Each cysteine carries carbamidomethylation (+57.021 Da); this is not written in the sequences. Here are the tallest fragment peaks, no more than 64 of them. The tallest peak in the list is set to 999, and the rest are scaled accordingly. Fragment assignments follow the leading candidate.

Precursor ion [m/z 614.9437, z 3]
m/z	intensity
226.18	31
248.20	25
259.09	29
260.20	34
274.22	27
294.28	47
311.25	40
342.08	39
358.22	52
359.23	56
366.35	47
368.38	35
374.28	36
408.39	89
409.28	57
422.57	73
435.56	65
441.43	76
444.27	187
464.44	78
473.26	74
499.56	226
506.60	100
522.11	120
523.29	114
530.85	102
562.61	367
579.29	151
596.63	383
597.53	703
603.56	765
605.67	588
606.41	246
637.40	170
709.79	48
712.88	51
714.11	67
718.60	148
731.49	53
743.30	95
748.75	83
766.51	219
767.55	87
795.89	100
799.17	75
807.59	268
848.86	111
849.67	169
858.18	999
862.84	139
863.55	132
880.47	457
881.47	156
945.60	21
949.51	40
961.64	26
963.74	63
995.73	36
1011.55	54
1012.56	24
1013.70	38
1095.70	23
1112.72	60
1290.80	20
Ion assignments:
294.28 y(2)
408.39 y(3)
637.40 y(5)
766.51 y(6)
880.47 y(7)
1011.55 y(8)
506.60 y(8)++
1112.72 y(9)
743.30 y(12)++
807.59 y(13)++
858.18 y(14)++
359.23 b(3)
731.49 b(6)
366.35 b(6)++
603.56 b(10)++
718.60 b(12)++
945.60 b(8)-H2O
848.86 b(14)++ or y(14)-H2O++
767.55 y(6) M+1
881.47 y(7) M+1
1012.56 y(8) M+1
First choice: KTEKEDTMNENDNFK (very strong)
Calculated monoisotopic mass: 1841.8102 Da
Error: -0.5 ppm
Share of listed intensity explained: 44%
Bonds covered: 10 of 14
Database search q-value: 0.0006
Protein: Uncharacterized protein (NWMN_0364, A0A0H3K685)
Position in protein: 111-125
Precursor neutral mass: 1841.809 Da
Order not fixed by the main ion series: K4-D6, N11-D12, F14-K15

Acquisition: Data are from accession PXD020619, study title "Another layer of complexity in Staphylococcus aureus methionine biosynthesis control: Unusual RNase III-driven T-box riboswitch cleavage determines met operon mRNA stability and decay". The sample derives from Staphylococcus aureus subsp. aureus str. Newman. The sample: strain: Newman; material: cells; medium: chemically defined medium without methionine; treatment: methionine addition after methionine deprivation; dose: 10 mM methionine. Enzyme: trypsin. Fragment masses are of low resolution, good to about 0.5 m/z.